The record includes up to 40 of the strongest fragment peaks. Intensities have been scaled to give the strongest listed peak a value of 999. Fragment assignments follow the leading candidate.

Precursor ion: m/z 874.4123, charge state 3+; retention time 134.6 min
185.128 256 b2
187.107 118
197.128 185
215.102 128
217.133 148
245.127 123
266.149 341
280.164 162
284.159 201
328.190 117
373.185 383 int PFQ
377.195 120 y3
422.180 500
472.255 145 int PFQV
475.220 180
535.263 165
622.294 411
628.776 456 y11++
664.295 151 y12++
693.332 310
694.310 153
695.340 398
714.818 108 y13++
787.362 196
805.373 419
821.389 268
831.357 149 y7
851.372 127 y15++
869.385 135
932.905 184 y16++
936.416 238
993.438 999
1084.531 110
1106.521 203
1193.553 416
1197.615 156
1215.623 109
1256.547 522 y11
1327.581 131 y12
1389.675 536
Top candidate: IATPFQVYSWTAPQAEHAMDCVR
Certainty: 0.90
Competing matches: none in contention
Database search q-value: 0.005
Precursor neutral mass: 2620.215 Da

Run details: The study's record names Homo sapiens and Mus musculus. For digestion, trypsin was used. Mass spectrometer used: Q Exactive.